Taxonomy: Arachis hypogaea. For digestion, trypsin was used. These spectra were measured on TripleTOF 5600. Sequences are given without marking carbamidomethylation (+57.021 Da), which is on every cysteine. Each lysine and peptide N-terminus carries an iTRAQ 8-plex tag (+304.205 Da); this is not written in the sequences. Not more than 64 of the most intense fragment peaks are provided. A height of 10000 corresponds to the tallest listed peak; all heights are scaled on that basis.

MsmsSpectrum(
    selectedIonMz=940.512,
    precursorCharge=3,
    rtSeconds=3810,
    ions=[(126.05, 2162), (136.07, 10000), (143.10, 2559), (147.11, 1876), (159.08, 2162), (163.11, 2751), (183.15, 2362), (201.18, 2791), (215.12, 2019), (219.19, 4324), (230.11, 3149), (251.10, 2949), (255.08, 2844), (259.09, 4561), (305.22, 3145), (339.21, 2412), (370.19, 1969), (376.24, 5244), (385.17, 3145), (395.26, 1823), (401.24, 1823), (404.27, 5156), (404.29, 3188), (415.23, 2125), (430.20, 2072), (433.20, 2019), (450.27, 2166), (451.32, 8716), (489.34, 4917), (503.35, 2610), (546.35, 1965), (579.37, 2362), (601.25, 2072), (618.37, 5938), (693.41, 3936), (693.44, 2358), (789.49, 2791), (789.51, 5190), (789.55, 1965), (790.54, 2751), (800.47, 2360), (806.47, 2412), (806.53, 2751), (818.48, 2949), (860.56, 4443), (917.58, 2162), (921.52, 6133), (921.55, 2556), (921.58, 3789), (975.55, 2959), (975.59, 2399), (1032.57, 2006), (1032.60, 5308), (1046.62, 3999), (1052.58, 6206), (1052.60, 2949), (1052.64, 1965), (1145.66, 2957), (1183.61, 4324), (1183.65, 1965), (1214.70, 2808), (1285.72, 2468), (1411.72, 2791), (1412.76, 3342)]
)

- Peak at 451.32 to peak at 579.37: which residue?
  The gap amounts to 128.05; the matching residue is glutamine (Q) at residue mass 128.06.

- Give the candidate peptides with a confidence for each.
  #1 AIGFIDMMIDYSIANAPLQK	0.99

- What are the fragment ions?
  m/z 136.07: Y immonium
m/z 451.32: y1
m/z 1052.58: b7
m/z 921.52: b6
m/z 376.24: b1
m/z 789.51: y4
m/z 489.34: b2
m/z 860.56: y5
m/z 1183.61: b8
m/z 693.41: b4
m/z 1411.72: b10
m/z 579.37: y2
m/z 433.20: GFID internal
m/z 546.35: b3
m/z 395.26: y4^2